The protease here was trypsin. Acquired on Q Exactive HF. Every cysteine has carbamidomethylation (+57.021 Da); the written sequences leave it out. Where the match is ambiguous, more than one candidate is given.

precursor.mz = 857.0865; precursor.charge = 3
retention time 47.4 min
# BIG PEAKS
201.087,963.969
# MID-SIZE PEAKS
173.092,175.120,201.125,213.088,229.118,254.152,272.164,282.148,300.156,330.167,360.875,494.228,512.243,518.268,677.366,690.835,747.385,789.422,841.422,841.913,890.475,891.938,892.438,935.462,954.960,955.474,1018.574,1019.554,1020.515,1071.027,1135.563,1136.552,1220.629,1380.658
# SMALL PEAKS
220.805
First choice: EAVETLGSTSTICSDKTGTLTQNR
Chance of being right: 0.99
Alternative assignments: none found
Formula: C103H177N31O43S
Theoretical neutral mass: 2568.2337 Da
Error: +1.5 ppm
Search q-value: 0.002
Observed mass: 2568.238 Da
Peptide ends: one end was not made by the enzyme
Order not shown by the fragments: E1-A2, S10-T11, S14-D15, G18-L20, T21-N23
Peak labels:
- 173.092: a2
- 175.120: y1
- 201.087: b2
- 201.125: int VE-28
- 229.118: int VE
- 272.164: a3
- 282.148: b3-18
- 300.156: b3
- 330.167: int VET
- 512.243: b5-18
- 518.268: y4
- 690.835: y12^2
- 747.385: y13^2
- 789.422: y7
- 841.422: y15^2
- 890.475: y8
- 891.938: y16^2
- 892.438: y16^2 13C
- 935.462: y17^2
- 954.960: y18-18^2
- 963.969: y18^2
- 1018.574: y9
- 1020.515: y19^2
- 1071.027: y20^2
- 1135.563: y21^2
- 1220.629: y11
- 1380.658: y12